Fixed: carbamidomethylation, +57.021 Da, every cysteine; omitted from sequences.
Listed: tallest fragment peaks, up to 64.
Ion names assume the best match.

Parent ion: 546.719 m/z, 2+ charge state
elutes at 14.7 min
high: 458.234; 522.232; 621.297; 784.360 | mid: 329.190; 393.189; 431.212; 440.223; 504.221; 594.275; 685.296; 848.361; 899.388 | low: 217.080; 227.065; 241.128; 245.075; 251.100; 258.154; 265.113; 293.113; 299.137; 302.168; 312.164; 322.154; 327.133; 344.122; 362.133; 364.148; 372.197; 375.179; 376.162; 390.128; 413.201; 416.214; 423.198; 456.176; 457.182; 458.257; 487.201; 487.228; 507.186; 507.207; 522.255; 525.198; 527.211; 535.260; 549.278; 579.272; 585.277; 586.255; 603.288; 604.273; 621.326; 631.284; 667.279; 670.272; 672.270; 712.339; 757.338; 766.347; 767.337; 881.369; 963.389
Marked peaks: 322.154 = y(2) +M(ox)R, 393.189 = y(3) +A, 522.232 = y(4) +E, 685.296 = y(5) +Y, 848.361 = y(6) +Y, 963.389 = y(7) +D, 245.075 = b(2) +ED, 258.154 = y(2)-CH4SO, 329.190 = y(3)-CH4SO, 375.179 = y(3)-H2O, 376.162 = y(3)-NH3, 458.234 = y(4)-CH4SO, 504.221 = y(4)-H2O, 621.297 = y(5)-CH4SO, 667.279 = y(5)-H2O, 784.360 = y(6)-CH4SO, 899.388 = y(7)-CH4SO, 227.065 = b(2)-H2O, 390.128 = b(3)-H2O, 217.080 = a(2), 364.148 = YEA internal, 456.176 = YYE internal, 527.211 = YYEA internal
Candidates, best first:
* EDYYEAM(ox)R (confidence 0.99)
PTMs: oxidation on M7; Elemental formula: C46H65N11O18S; Theoretical neutral mass: 1091.4230 Da; Matched intensity: 76%; Bond coverage: 6 of 7; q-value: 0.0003; Neutral mass: 1091.423 Da; Order not fixed by the main ion series: M7-R8

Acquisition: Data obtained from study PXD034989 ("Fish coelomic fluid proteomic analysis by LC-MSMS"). Digestion of the proteins employed trypsin. What were the spectra measured on? timsTOF Pro.